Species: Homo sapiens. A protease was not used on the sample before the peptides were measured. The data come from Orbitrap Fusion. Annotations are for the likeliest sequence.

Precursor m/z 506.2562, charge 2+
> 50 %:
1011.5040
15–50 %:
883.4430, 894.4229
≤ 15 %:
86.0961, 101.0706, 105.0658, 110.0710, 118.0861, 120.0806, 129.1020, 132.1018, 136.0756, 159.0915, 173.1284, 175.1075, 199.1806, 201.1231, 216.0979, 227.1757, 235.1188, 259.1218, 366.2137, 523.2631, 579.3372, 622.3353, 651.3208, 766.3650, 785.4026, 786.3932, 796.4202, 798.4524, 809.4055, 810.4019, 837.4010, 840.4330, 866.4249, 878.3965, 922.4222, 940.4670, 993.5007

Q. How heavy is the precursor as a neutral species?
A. 1010.498 Da, where the mass equals 2 times (m/z − 1.00728).

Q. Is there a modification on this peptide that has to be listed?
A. No reportable modification.

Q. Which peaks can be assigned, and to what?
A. {"y1 +V": 118.0861, "y2 +G": 175.1075, "y7": 786.3932, "y8 +P": 883.4430, "y9 +G": 940.4670, "b7": 651.3208, "b8 +W": 837.4010, "b9 +G": 894.4229, "y8-NH3": 866.4249, "a2": 101.0706, "a8": 809.4055, "precursor": 1011.5040, "PPRGD internal": 523.2631, "imm W": 159.0915}

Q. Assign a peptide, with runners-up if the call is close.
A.
* AGPPRGDWGV	firm

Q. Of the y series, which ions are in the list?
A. y1, y2, y7, y8 and y9.

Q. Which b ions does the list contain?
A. b7, b8 and b9.

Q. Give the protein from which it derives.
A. Uncharacterized protein C9orf40 (C9orf40, Q8IXQ3), residues 129 to 138.